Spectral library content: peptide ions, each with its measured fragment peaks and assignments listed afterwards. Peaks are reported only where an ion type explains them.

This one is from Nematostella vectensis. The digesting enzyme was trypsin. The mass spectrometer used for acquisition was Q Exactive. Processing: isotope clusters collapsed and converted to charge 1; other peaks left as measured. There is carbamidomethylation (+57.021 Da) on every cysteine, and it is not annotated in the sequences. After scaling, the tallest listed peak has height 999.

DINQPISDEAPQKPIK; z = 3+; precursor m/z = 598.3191
129.1025 289 y1-H2O
130.0865 82 y1-NH3
147.1127 142 y1
201.1233 809 a2
229.1178 254 b2
343.1618 79 b3
354.2141 61 internal PQK
357.2505 85 y3
391.2510 31 y7²⁺
710.4583 51 y6
781.4977 63 y7
1025.5717 85 y9
1112.5963 163 y10
1322.7314 999 y12
1432.7780 248 y13-H2O
1564.8330 135 y14
Estimated confidence: very strong, 99%

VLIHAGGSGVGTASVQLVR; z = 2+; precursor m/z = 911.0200
175.1187 98 y1
181.1084 21 internal HA-CO
185.1639 18 a2
202.0826 22 internal GGS
209.1033 192 internal HA
213.1596 161 b2
223.1546 30 internal IH-CO
251.1505 89 internal IH
322.1882 30 internal IHA
435.3071 133 a4
463.3038 188 b4
506.3422 100 a5
515.3296 31 y4
534.3410 224 b5
648.3879 40 b7
679.8826 22 y15²⁺
739.3959 89 y16-H2O²⁺
772.4636 29 y7
795.9443 19 y17-H2O²⁺
861.4885 25 y18²⁺
891.4963 21 b10
902.0126 75 parent-H2O²⁺
930.5360 180 y9
1086.6310 86 y11
1173.6564 101 y12
1230.6855 87 y13
1287.7008 801 y14
1358.7388 757 y15
1495.7971 999 y16
1608.8807 262 y17
Estimated confidence: very strong, 99%

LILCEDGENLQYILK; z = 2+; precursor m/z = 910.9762
129.1022 193 y1-H2O
130.0860 64 y1-NH3
133.0432 62 immonium C(cam)
136.0757 578 immonium Y
147.1126 250 y1
199.1803 999 a2
227.1754 995 b2
246.1270 50 internal LC-CO
260.1976 312 y2
274.1216 251 internal LC
290.0801 87 internal CE
340.2588 104 b3
373.2816 179 y3
387.2051 48 internal ILC
403.1641 92 internal LCE
405.2128 69 internal LQY
536.3418 401 y4
664.4014 276 y5
777.4818 62 y6
891.5292 104 y7
1077.5894 639 y9
1192.6190 599 y10
1321.6569 646 y11
1481.6997 697 y12
1594.7704 289 y13
Estimated confidence: very strong, 99%